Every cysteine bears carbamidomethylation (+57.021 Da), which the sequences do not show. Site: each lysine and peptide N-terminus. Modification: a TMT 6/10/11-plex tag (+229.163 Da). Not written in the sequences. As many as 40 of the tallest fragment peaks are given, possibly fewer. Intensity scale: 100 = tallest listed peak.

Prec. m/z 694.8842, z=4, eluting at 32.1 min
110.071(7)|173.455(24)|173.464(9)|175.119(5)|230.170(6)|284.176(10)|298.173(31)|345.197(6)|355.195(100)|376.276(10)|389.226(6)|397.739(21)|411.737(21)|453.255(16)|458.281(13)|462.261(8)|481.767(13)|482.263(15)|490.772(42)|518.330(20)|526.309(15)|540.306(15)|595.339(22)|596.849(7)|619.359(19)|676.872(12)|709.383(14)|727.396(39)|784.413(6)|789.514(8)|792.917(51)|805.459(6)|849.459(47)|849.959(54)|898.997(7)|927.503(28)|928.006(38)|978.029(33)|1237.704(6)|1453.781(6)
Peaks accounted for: 110.071 = imm H, 175.119 = y1, 230.170 = intact tag, 298.173 = b3 2+, 345.197 = b1, 355.195 = b4 2+, 411.737 = b5 2+, 453.255 = b6-H2O 2+, 458.281 = b2, 462.261 = b6 2+, 481.767 = b7-H2O 2+, 482.263 = b7-NH3 2+, 490.772 = b7 2+, 518.330 = y7 2+, 540.306 = b8 2+, 595.339 = b3, 596.849 = b9 2+, 619.359 = y9 2+, 676.872 = y10 2+, 709.383 = b4, 727.396 = y11 2+, 789.514 = y5, 792.917 = y12 2+, 849.459 = y13 2+, 849.959 = y13 2+ isotope, 898.997 = y14 2+, 927.503 = y15 2+, 928.006 = y15 2+ isotope, 978.029 = y16 2+, 1237.704 = y9, 1453.781 = y11
Match: N[Deamidated]LHNITGVLMTDSDFVSAVKR
Est. probability: 99%
Mods: deamidation on N1
Calculated monoisotopic mass: 2775.4995 Da
Error: +2.9 ppm
Intensity explained: 87%
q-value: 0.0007
Measured neutral mass: 2775.508 Da
Stretches of unproven order: S13-D14, F15-V16, S17-K20

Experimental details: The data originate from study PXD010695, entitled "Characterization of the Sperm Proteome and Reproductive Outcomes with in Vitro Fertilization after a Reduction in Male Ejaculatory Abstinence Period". The biological source of the sample is Homo sapiens. Conditions of this sample: material: sperm from semen; clinical group: normal. Peptides were generated by digestion with trypsin. Fragmentation by HCD; spectra measured on Orbitrap Fusion.